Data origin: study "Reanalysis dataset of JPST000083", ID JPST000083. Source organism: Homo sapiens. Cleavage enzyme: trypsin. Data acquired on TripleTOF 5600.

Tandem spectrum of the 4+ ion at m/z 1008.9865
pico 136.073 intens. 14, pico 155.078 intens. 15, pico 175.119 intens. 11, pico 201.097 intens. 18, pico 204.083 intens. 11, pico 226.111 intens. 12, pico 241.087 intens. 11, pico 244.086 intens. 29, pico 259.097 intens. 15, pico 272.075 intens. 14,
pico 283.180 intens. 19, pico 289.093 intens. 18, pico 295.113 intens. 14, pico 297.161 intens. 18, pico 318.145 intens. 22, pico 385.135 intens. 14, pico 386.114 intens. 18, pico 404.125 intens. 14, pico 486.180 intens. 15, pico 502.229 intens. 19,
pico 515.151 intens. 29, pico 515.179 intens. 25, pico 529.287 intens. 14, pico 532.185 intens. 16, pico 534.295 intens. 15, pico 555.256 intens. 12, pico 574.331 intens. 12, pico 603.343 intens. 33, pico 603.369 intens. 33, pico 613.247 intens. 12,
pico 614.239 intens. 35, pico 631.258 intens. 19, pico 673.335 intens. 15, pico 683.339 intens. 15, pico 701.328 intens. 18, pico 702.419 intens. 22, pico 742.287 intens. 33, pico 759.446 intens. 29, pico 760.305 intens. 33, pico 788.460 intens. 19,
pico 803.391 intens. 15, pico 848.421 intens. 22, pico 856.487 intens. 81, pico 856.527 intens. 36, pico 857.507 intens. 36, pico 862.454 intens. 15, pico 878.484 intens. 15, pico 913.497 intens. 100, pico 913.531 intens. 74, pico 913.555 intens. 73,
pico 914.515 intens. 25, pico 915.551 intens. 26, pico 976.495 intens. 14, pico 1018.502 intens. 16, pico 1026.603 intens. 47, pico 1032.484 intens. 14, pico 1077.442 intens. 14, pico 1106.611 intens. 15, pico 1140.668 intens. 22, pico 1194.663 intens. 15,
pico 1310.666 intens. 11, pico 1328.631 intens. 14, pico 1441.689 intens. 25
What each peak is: 136.073 = immonium Y | 175.119 = y(1) | 272.075 = b(2)-NH3 | 289.093 = b(2) | 318.145 = int. PGY | 385.135 = b(3)-H2O | 386.114 = b(3)-NH3 | 404.125 = int. C[Carbamidomethyl]NE | 515.151 = b(4)-NH3 | 532.185 = b(4) | 603.343 = y(5) | 613.247 = b(5)-H2O | 614.239 = b(5)-NH3 | 631.258 = b(5) | 702.419 = y(6) | 742.287 = b(6)-H2O | 759.446 = y(7) | 760.305 = b(6) | 856.487 = y(8) | 913.497 = y(9) | 1026.603 = y(10) | 1077.442 = b(9) | 1194.663 = y(12)-NH3
Top hit: QC[Carbamidomethyl]NEVEPGYYFATLDHYLYEAEEANLGPGVSIVER
Est. probability: 90%
Molecular formula: C180H262N44O60S; Precursor error: +16.0 ppm; Intensity explained: 43%; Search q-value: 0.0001; Measured neutral mass: 4031.917 Da